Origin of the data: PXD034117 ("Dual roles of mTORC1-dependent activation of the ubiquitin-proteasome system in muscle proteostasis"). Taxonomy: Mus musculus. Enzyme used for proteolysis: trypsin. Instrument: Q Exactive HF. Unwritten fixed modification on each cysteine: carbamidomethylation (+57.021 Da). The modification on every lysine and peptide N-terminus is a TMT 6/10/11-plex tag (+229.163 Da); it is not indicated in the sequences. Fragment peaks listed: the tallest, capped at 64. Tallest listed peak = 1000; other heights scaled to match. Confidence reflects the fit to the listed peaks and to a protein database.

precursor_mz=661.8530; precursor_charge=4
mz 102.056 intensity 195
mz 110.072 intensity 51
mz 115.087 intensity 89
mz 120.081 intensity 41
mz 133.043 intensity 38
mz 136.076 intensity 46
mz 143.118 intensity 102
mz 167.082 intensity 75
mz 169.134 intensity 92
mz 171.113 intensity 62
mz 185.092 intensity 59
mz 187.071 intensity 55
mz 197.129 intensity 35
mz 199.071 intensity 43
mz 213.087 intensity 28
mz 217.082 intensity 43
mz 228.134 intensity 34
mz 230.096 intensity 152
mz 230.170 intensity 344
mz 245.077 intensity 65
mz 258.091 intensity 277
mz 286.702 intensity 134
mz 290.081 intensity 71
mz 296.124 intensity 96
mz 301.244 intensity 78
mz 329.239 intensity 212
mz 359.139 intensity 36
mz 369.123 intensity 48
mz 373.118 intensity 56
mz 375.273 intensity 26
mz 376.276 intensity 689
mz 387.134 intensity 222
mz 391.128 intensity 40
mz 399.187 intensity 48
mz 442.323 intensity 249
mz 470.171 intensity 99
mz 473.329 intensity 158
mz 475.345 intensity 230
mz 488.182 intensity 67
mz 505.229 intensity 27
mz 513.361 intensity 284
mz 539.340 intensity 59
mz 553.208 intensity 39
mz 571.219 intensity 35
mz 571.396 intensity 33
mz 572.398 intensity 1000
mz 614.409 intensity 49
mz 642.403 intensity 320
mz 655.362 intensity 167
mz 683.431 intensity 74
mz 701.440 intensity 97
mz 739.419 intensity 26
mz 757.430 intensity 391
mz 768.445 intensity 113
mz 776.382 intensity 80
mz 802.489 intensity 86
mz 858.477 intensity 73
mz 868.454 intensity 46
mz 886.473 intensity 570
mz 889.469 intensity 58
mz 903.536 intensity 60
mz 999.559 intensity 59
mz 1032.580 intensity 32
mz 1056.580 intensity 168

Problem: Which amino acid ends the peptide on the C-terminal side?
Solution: Lysine (K).

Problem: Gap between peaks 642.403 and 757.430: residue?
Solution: gap=115.027; residue=asparagine (N) with deamidation; residue mass=115.027

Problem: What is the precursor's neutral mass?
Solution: Result 2643.383 Da; calc: (m/z − 1.00728) × 4.

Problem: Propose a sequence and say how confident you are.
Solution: VLAEN(+0.98)EIGIGEPCETTEPVK
Confidence: almost certain

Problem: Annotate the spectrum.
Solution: 376.28 -> y1, 475.35 -> y2, 572.40 -> y3, 286.70 -> y3²⁺, 701.44 -> y4, 802.49 -> y5, 903.54 -> y6, 1032.58 -> y7, 329.24 -> b1, 442.32 -> b2, 513.36 -> b3, 642.40 -> b4, 757.43 -> b5, 886.47 -> b6, 999.56 -> b7, 1056.58 -> b8, 683.43 -> y4-H2O, 739.42 -> b5-H2O, 868.45 -> b6-H2O, 301.24 -> a1, 614.41 -> a4, 858.48 -> a6, 143.12 -> internal IG-CO, 169.13 -> internal PV-CO, 171.11 -> internal IG, 187.07 -> internal GE, 197.13 -> internal PV, 217.08 -> internal EN(+0.98)-CO, 228.13 -> internal GIG, 230.10 -> internal PC-CO, 245.08 -> internal EN(+0.98), 258.09 -> internal PC, 290.08 -> internal CE, 369.12 -> internal EPC-H2O, 373.12 -> internal CET-H2O, 387.13 -> internal EPC, 391.13 -> internal CET, 488.18 -> internal PCET, 102.06 -> imm E, 133.04 -> imm C(cam), 230.17 -> tag ion

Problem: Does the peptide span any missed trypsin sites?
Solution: No site was missed.

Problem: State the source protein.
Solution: Titin (Ttn, A2ASS6), residues 29228 to 29247.